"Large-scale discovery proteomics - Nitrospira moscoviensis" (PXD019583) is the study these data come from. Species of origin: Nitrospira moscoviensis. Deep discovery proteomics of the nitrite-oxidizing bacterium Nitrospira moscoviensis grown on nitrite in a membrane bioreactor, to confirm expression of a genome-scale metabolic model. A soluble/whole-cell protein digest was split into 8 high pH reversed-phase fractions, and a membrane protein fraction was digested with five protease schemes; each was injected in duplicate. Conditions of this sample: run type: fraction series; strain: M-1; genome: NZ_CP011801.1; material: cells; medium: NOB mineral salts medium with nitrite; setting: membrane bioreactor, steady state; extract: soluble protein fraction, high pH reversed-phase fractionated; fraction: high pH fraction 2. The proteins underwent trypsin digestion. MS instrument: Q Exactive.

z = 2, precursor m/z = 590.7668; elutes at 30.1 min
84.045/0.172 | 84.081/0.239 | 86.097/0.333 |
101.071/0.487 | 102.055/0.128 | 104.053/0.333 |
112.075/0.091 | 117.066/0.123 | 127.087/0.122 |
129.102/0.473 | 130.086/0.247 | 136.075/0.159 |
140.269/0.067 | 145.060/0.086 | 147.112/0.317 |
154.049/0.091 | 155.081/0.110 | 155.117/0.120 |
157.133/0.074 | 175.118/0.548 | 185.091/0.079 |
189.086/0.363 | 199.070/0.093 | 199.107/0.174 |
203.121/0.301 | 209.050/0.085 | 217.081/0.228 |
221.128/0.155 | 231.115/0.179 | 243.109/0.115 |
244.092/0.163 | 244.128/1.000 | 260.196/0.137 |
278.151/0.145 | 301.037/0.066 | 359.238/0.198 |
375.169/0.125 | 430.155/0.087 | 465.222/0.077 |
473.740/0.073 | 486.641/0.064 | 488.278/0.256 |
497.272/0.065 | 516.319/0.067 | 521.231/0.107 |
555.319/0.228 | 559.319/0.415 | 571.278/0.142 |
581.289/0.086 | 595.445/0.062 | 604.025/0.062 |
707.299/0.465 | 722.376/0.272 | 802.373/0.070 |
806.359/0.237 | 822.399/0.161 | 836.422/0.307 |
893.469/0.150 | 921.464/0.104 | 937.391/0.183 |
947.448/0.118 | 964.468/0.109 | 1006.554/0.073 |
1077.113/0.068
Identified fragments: 147.112 -> y1 +K, 278.151 -> y2 +M, 521.231 -> y4 +NE, 707.299 -> y6 +GE, 806.359 -> y7 +V, 145.060 -> b2 +SG, 244.128 -> b3 +V, 375.169 -> b4 +M, 129.102 -> y1-H2O, 130.086 -> y1-NH3, 117.066 -> a2, 430.155 -> internal GENE, 84.045 -> imm E-H2O, 84.081 -> imm K-NH3, 102.055 -> imm E, 104.053 -> imm M
Candidate sequences: {"SGVMVGENEMK": "99%"}
Theoretical neutral mass: 1179.5264 Da | Precursor mass error: -6.2 ppm | Bonds covered: 7 of 10 | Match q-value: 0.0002 | Source protein: Putative Peptidylprolyl isomerase (NITMOv2_4629, A0A0K2GJ80) | Species: Nitrospira moscoviensis
Looks chimeric with: SEQNYAEAIR (2+), giving 175.118 -> y1, 217.081 -> b2, 359.238 -> y3, 488.278 -> y4, 559.319 -> y5, 722.376 -> y6, 836.422 -> y7